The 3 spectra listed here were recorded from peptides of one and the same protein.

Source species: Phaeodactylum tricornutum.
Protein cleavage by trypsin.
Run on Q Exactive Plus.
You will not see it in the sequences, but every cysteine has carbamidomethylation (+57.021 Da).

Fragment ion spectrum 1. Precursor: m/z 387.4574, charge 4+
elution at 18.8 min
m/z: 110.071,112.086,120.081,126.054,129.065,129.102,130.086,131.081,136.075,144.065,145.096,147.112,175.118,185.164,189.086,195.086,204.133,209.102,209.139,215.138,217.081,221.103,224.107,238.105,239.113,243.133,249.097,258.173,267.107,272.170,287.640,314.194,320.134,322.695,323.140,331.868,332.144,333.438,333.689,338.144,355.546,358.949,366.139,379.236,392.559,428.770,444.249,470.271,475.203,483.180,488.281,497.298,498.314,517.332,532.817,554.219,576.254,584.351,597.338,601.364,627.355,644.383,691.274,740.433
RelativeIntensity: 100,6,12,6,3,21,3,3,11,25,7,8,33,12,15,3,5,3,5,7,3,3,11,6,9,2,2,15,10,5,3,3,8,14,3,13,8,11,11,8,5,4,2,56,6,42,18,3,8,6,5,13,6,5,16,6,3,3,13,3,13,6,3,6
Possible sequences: {"DTHEAHVIEAIRR": "99%"}
Ions assigned:
  175.118 y1 +R
  258.173 y4(2+) +AIR
  644.383 y5 +E
  322.695 y5(2+)
  379.236 y6(2+) +I
  428.770 y7(2+) +V
  497.298 y8(2+) +H
  331.868 y8(3+)
  532.817 y9(2+) +A
  355.546 y9(3+)
  597.338 y10(2+) +E
  444.249 y11(3+) +H
  333.438 y11(4+)
  217.081 b2 +DT
  483.180 b4 +HE
  554.219 b5 +A
  691.274 b6 +H
  314.194 y2-17
  498.314 y4-17
  627.355 y5-17
  740.433 y6-17
  189.086 a2
  209.102 internal AH
  215.138 internal IE-28
  221.103 internal TH-18
  239.113 internal TH
  243.133 internal IE
  249.097 internal HE-18
  267.107 internal HE
  320.134 internal HEA-18
  338.144 internal HEA
  470.271 internal EAIR
  475.203 internal HEAH
  110.071 imm(H)
  112.086 imm(R-17)
  333.689 y11(4+)+i

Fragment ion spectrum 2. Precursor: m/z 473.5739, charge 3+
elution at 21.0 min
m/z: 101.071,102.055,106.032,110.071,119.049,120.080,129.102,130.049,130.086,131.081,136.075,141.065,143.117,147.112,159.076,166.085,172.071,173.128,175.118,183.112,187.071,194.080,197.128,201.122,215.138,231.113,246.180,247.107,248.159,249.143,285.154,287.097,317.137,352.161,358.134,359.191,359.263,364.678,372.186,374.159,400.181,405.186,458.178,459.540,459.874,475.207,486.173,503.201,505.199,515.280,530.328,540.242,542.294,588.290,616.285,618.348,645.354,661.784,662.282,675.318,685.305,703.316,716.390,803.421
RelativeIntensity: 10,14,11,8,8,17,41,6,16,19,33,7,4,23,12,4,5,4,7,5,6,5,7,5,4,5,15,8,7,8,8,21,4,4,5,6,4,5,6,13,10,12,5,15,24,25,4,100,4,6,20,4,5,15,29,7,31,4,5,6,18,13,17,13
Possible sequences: {"RCGELSADGNIVK": "99%"}
Ions assigned:
  147.112 y1 +K
  246.180 y2 +V
  359.263 y3 +I
  530.328 y5 +GN
  645.354 y6 +D
  716.390 y7 +A
  803.421 y8 +S
  317.137 b2 +RC
  374.159 b3 +G
  503.201 b4 +E
  616.285 b5 +L
  703.316 b6 +S
  352.161 b6(2+)
  129.102 y1-18
  130.086 y1-17
  486.173 b4-17
  685.305 b6-18
  475.207 a4
  588.290 a5
  675.318 a6
  131.081 internal SA-28
  141.065 internal SA-18
  159.076 internal SA
  172.071 internal GN
  173.128 internal LS-28
  183.112 internal LS-18
  187.071 internal GE
  201.122 internal LS
  285.154 internal GNI
  287.097 internal DGN
  358.134 internal ADGN
  400.181 internal DGNI
  102.055 imm(E)

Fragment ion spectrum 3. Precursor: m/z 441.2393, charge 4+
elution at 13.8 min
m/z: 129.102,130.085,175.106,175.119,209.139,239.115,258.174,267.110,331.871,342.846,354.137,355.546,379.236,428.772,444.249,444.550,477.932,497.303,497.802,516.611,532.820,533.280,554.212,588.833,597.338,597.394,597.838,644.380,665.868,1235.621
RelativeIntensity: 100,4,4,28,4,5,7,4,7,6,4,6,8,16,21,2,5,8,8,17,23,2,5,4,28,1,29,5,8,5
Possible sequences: {"SKDTHEAHVIEAIRR": "99%"}
Ions assigned:
  175.119 y1 +R
  258.174 y4(2+) +AIR
  644.380 y5 +E
  379.236 y6(2+) +I
  428.772 y7(2+) +V
  497.303 y8(2+) +H
  331.871 y8(3+)
  532.820 y9(2+) +A
  355.546 y9(3+)
  597.338 y10(2+) +E
  665.868 y11(2+) +H
  444.249 y11(3+)
  477.932 y12(3+) +T
  588.833 y10-17(2+)
  239.115 internal TH
  267.110 internal HE
  497.802 y8(2+)+i
  597.838 y10(2+)+i

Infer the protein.
60S ribosomal protein L10 (PTTT1_LOCUS41520, A0A8J9TUZ2).

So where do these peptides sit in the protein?
SKDTHEAHVIEAIRR (140-154), DTHEAHVIEAIRR (142-154), RCGELSADGNIVK (186-198).

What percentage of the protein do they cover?
28/217 residues (13%).